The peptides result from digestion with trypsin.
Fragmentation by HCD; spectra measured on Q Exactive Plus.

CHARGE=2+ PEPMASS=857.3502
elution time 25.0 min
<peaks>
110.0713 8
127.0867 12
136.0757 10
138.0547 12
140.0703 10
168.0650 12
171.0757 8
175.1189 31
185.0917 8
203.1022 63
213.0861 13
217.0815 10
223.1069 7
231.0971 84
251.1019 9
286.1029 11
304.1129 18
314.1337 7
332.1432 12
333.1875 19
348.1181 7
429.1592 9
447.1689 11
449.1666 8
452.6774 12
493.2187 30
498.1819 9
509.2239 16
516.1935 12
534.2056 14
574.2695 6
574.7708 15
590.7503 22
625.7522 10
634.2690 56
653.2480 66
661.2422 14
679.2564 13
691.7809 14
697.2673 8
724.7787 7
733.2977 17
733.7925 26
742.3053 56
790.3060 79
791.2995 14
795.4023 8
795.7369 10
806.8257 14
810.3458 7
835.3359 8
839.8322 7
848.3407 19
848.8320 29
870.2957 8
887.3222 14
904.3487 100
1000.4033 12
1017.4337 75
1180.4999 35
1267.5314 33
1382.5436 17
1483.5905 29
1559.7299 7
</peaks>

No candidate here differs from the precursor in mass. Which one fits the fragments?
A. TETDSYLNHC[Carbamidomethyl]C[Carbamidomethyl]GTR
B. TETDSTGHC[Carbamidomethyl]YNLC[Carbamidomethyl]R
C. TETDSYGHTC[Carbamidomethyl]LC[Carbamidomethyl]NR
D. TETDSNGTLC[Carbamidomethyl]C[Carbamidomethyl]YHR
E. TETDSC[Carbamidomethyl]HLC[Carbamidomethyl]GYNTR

A, peptide TETDSYLNHC[Carbamidomethyl]C[Carbamidomethyl]GTR.

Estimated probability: 99%
Peak assignments:
mz,ion
904.3487,y7
231.0971,b2
790.3060,y6
1017.4337,y8
653.2480,y5
203.1022,a2
634.2690,y10++
742.3053,y12++
1180.4999,y9
1267.5314,y10
175.1189,y1
493.2187,y4
848.8320,prec-NH3++
1483.5905,y12
733.7925,y12-NH3++
590.7503,y9++
333.1875,y3
848.3407,prec-H2O++
304.1129,int. TDS
1382.5436,y11
733.2977,y12-H2O++
509.2239,y8++
691.7809,y11++
806.8257,y13++
534.2056,b5
887.3222,y7-NH3
679.2564,b6-H2O
213.0861,b2-H2O
332.1432,b3
452.6774,y7++
516.1935,b5-H2O
1000.4033,y8-NH3
447.1689,b4
286.1029,int. TDS-H2O
625.7522,y10-NH3++
136.0757,imm. Y
217.0815,int. TD
251.1019,int. SY
429.1592,b4-H2O
110.0713,imm. H
697.2673,b6
314.1337,b3-H2O
223.1069,int. SY-CO
810.3458,b7